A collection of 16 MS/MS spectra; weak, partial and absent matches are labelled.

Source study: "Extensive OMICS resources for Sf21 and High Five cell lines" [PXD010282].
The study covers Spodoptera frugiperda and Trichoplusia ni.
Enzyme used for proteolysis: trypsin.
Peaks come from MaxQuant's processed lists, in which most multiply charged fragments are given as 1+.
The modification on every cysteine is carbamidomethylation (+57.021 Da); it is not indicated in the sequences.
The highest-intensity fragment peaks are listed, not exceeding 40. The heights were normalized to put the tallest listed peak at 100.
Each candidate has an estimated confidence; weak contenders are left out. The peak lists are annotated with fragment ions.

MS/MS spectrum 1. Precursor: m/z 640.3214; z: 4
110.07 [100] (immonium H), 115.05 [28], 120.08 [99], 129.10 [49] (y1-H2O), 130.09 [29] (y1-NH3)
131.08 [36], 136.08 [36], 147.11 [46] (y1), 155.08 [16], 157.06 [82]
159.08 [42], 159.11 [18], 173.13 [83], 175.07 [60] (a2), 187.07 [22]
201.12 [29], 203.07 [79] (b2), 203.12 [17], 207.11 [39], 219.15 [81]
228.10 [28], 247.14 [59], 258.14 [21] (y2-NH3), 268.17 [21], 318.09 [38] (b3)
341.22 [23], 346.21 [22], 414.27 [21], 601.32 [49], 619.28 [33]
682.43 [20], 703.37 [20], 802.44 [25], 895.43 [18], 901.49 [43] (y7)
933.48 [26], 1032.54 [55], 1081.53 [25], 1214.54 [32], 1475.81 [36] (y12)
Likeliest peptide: SDDASDELLHPIQHVWQVNVQK (uncertain)
Precursor neutral mass: 2557.256 Da

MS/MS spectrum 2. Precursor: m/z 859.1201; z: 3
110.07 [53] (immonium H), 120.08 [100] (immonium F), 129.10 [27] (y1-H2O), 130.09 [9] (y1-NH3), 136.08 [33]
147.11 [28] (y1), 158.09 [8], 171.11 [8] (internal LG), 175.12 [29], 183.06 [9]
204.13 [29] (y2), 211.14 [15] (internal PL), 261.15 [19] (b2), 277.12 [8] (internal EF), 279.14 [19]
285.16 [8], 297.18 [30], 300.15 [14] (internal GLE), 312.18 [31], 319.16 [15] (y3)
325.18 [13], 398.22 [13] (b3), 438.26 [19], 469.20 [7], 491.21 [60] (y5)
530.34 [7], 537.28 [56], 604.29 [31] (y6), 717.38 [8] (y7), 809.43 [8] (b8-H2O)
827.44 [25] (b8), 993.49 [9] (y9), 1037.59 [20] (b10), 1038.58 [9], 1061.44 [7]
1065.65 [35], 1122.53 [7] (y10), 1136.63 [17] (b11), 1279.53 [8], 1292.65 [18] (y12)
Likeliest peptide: IFHLGTASPLVFGLEEFLIGDDGK (secure)
Modifications: none
Cleavages seen: 14 of 23
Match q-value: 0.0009
Precursor neutral mass: 2574.338 Da
Residues whose order the peaks leave open: I1-F2, L4-S8, P9-L10, G13-L14, E16-F17, G20-D21

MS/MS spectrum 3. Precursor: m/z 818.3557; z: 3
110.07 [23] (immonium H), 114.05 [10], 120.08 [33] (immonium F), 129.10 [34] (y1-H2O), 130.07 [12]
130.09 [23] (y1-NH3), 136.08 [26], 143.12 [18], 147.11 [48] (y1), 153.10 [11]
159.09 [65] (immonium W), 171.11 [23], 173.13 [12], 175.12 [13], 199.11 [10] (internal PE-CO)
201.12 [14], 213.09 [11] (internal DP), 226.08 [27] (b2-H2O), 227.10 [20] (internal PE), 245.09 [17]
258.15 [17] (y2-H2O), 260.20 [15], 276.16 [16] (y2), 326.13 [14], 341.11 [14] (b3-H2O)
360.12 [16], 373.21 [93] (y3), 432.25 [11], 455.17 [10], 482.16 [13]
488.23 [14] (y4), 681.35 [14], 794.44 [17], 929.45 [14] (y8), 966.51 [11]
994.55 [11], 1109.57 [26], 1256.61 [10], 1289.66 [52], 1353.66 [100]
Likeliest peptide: ENDWGFSHFM[Oxidation]AWNDVLDPEK (probable)
Modifications: oxidation on M10
Cleavages seen: 5 of 19
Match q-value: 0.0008
Precursor neutral mass: 2452.045 Da
Residues whose order the peaks leave open: E1-W12, N13-L16

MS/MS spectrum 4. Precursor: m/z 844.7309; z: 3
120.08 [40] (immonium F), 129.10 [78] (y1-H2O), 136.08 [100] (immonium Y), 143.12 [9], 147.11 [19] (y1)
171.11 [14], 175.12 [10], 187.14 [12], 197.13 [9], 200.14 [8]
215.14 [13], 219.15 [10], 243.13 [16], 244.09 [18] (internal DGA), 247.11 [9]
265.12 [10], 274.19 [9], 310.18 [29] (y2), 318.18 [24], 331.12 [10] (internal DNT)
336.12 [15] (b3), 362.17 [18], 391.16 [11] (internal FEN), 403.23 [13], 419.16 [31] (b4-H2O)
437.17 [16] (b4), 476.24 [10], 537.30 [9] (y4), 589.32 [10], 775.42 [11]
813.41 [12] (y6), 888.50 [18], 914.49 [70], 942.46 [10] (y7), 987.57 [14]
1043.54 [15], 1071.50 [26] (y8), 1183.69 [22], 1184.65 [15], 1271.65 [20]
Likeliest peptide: GDYTIDGAKPDNTIEEFENIYK (probable)
Modifications: none
Cleavages seen: 8 of 21
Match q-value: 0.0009
Precursor neutral mass: 2531.171 Da
Residues whose order the peaks leave open: G1-Y3, I5-I14, F17-E18, N19-I20

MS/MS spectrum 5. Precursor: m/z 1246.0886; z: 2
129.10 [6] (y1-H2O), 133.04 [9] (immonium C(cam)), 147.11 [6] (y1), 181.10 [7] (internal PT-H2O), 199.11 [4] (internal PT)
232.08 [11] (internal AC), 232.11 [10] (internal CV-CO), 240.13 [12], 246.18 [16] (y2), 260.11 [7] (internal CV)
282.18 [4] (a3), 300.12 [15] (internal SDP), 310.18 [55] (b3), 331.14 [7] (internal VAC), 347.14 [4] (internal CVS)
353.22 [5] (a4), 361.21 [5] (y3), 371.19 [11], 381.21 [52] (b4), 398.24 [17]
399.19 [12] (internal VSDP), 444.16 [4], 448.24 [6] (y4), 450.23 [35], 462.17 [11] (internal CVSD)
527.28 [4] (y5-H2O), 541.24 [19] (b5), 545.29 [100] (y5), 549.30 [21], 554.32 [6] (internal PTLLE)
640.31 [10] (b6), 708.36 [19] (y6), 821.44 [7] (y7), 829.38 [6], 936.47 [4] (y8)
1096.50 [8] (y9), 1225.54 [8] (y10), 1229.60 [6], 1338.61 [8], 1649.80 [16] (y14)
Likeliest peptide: [Gln->pyro-Glu]-QVVACVSDPTLLECDLYPSDVK (secure)
Modifications: cyclisation to pyroglutamate on the N-terminus
Cleavages seen: 15 of 21
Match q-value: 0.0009
From protein: alanine transaminase (LOC118272351, A0A9R0D8L3)
Protein positions: 113-134
Precursor neutral mass: 2490.163 Da
Residues whose order the peaks leave open: Q1-V3, S7-D8, P9-L12

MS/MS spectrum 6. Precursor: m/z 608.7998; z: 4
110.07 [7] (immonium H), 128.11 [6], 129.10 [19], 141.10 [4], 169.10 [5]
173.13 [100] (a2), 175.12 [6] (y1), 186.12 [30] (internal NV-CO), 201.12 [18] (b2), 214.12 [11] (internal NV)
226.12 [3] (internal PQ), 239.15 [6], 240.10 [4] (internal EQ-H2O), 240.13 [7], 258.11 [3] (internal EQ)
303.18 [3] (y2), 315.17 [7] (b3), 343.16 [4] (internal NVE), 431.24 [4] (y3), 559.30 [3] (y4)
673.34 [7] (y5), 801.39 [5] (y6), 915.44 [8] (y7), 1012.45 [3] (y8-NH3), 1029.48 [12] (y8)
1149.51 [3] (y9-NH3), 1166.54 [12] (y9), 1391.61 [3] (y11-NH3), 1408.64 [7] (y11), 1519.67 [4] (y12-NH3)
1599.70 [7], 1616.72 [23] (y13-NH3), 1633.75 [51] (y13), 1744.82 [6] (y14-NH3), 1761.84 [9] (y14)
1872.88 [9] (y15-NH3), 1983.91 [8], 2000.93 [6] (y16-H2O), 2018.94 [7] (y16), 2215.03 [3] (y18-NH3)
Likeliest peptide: SINVEQKPQNQHNNQNQQQR (secure)
Modifications: none
Cleavages seen: 15 of 19
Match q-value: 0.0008
Precursor neutral mass: 2431.170 Da
Residues whose order the peaks leave open: S1-I2, E5-Q6, P8-Q9, N10-Q11

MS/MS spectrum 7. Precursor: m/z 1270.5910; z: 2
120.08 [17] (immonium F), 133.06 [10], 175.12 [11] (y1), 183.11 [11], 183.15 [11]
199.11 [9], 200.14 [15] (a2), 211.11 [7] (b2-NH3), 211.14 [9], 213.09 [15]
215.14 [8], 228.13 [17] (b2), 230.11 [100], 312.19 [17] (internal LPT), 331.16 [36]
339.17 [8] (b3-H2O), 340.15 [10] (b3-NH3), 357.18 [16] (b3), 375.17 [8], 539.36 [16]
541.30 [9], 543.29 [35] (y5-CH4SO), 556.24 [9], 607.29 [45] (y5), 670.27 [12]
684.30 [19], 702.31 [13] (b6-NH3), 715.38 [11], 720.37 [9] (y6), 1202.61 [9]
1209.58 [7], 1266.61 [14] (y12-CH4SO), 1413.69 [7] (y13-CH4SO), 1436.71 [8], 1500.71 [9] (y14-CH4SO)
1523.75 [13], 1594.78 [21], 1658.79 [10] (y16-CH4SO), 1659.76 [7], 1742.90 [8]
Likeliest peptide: QVEFNTVASSFGAM[Oxidation]TSFLPTM[Oxidation]SR (uncertain)
Precursor neutral mass: 2539.167 Da

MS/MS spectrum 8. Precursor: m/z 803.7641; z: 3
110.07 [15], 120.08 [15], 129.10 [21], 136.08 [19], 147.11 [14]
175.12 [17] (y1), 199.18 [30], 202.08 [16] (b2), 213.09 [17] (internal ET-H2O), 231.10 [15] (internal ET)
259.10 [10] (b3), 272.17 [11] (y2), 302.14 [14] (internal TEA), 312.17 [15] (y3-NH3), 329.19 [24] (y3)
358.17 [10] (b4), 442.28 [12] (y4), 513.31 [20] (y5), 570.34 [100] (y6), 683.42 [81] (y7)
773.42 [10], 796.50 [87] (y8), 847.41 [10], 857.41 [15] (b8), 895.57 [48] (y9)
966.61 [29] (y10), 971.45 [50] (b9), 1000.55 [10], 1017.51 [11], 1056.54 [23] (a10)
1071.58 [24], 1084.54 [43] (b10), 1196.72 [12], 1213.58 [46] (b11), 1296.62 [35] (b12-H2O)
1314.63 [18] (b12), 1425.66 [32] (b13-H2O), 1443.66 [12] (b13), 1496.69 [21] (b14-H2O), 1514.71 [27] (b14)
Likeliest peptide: NSGVVREDNIETEAVIIGAIGPR (secure)
Modifications: none
Cleavages seen: 18 of 22
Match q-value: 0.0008
Precursor neutral mass: 2408.270 Da
Residues whose order the peaks leave open: N1-S2, V5-D8

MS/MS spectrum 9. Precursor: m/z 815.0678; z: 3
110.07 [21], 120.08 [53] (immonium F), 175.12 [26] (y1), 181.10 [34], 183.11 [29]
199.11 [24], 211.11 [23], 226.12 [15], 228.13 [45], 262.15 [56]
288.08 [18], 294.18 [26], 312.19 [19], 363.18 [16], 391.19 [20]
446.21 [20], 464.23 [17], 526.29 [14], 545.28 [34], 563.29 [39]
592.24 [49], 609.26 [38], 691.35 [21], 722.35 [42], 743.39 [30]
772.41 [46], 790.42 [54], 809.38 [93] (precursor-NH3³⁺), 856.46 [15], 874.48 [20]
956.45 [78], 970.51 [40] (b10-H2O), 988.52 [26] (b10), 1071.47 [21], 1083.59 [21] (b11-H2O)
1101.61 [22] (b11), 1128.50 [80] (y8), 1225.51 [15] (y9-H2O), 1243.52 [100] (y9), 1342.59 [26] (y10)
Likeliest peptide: SGSGIRLDTTLVDFTDM[Oxidation]KWER (probable)
Modifications: oxidation on M17
Cleavages seen: 5 of 20
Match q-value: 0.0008
From protein: Ankyrin repeat domain-containing protein 13C (LOC113507688, A0A7E5X1R4)
Protein positions: 153-173
Precursor neutral mass: 2442.182 Da
Residues whose order the peaks leave open: S1-T10, F14-E20

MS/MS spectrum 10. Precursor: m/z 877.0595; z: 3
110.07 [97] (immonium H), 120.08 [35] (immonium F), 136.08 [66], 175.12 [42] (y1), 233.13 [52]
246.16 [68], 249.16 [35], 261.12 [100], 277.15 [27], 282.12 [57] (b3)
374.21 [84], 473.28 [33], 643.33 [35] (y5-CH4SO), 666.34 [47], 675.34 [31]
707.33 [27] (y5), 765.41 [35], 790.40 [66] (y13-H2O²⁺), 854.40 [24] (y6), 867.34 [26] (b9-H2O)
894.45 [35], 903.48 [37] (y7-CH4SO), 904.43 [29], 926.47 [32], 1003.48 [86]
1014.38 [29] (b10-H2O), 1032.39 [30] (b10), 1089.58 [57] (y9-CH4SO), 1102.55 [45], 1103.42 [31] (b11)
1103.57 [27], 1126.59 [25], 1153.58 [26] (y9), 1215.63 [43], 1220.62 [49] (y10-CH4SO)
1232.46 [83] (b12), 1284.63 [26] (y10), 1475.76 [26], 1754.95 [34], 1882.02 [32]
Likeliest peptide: SGHPTSCASM[Oxidation]AEIMSVLFFHTM[Oxidation]R (probable)
Modifications: oxidation on M10 and oxidation on M22
Cleavages seen: 9 of 22
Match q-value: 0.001
Precursor neutral mass: 2628.157 Da
Residues whose order the peaks leave open: S1-H3, P4-M10, S15-L17, F19-M22

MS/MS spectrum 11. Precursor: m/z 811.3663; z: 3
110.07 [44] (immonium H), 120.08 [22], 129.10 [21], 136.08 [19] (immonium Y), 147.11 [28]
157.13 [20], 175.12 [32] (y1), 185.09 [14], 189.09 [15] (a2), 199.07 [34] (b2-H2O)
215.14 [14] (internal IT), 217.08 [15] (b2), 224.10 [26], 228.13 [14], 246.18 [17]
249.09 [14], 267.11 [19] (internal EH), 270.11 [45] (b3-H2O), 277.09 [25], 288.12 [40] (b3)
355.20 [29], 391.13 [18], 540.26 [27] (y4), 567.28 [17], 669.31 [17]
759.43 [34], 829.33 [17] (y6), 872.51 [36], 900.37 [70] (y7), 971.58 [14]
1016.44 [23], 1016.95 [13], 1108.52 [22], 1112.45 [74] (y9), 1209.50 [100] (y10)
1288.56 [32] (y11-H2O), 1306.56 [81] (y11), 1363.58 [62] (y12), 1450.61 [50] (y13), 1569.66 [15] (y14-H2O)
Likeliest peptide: ESAITTIEHSGPPPDACEAYMR (secure)
Modifications: only the fixed ones
Cleavages seen: 11 of 21
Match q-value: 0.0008
Precursor neutral mass: 2431.077 Da
Residues whose order the peaks leave open: E1-S2, I4-H9, P14-D15, C17-E18, A19-M21

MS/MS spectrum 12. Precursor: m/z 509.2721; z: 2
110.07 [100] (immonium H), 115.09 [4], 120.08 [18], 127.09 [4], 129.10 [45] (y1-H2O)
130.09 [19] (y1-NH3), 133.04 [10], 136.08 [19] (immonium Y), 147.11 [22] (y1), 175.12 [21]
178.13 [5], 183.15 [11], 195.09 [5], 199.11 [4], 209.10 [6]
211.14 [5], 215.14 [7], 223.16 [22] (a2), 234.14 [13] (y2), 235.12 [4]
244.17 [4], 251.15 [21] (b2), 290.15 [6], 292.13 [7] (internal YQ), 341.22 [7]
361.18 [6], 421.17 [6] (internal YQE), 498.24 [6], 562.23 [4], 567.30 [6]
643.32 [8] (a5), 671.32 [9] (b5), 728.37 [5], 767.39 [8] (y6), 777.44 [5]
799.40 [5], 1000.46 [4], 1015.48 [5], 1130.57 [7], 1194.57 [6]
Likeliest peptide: HLYQELSK (secure)
Modifications: none
Cleavages seen: 4 of 7
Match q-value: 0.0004
Precursor neutral mass: 1016.530 Da
Residues whose order the peaks leave open: H1-L2, Y3-E5

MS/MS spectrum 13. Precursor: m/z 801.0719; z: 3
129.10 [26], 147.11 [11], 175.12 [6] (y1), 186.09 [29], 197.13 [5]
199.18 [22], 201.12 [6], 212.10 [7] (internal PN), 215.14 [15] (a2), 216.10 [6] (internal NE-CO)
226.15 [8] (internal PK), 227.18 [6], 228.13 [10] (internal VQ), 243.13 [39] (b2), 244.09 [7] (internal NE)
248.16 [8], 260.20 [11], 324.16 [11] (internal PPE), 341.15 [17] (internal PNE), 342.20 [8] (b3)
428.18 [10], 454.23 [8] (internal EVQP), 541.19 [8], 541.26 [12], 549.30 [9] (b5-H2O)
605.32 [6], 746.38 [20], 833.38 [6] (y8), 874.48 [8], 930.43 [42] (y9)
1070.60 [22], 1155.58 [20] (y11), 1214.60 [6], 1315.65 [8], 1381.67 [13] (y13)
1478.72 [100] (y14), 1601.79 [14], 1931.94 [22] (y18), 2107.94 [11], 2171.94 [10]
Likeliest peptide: LEVQPNELPPEPKPPESSNSGR (probable)
Modifications: none
Cleavages seen: 9 of 21
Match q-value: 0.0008
Precursor neutral mass: 2400.194 Da
Residues whose order the peaks leave open: L1-E2, P5-L8, P10-E11, P12-K13, P15-G21

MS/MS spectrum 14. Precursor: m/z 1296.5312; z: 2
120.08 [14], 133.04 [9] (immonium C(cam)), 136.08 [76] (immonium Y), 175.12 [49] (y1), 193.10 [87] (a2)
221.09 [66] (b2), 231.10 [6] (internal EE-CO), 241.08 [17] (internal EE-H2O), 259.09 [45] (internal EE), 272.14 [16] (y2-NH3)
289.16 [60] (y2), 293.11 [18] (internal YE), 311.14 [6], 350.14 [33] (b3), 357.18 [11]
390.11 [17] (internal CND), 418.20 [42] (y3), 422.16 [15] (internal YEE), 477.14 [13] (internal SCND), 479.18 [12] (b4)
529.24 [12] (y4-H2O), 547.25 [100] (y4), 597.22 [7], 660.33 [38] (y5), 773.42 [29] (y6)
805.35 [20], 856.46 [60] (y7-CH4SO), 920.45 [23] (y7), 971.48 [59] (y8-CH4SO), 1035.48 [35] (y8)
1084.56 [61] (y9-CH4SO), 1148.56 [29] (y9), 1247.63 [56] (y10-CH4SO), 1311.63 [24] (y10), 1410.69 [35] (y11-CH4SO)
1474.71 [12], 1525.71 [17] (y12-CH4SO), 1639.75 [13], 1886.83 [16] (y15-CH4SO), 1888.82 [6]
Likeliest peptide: GYEEYSCNDYYLDM[Oxidation]LIEENR (secure)
Modifications: oxidation on M14
Cleavages seen: 13 of 19
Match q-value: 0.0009
Precursor neutral mass: 2591.048 Da
Residues whose order the peaks leave open: G1-Y2, Y5-Y10

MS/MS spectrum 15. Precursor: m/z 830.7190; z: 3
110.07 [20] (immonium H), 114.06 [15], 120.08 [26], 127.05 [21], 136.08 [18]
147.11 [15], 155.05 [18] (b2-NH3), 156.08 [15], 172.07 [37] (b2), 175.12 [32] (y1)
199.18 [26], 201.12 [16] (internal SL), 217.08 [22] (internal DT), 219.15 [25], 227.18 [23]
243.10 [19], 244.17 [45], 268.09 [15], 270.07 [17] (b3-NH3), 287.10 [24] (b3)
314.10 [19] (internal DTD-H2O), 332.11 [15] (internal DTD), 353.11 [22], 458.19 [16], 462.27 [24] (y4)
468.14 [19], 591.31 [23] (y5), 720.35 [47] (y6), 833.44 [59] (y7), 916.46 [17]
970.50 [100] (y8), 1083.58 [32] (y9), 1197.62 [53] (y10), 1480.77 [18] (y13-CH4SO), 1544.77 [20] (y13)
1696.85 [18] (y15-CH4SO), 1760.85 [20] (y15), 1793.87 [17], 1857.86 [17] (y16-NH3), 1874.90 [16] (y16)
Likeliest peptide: GNDTDLNTDM[Oxidation]SLNLHLEESTVR (secure)
Modifications: oxidation on M10
Cleavages seen: 13 of 21
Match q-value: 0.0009
From protein: Protein transport protein sec16 (LOC118262578, A0A9R0DUU2)
Protein positions: 1193-1214
Precursor neutral mass: 2489.135 Da
Residues whose order the peaks leave open: G1-N2, T4-L6, T8-D9, M10-L12, S19-V21

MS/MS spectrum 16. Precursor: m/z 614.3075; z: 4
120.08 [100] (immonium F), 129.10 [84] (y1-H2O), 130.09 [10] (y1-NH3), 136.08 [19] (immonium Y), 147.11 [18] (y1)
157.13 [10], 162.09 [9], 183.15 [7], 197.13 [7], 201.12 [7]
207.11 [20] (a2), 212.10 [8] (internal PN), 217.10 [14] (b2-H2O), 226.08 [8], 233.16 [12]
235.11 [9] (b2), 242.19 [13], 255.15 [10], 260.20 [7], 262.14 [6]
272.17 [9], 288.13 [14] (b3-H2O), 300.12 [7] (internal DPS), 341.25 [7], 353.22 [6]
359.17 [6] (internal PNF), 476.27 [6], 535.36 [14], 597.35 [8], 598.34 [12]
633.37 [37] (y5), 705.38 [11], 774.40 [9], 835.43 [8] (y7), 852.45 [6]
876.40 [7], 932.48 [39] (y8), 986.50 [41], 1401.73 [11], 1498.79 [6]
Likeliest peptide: FSALYNSHLFNIDPSDPNFKK (probable)
Modifications: none
Cleavages seen: 5 of 20
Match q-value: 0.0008
Precursor neutral mass: 2453.201 Da
Residues whose order the peaks leave open: F1-S2, A3-D13, S15-D16, P17-K20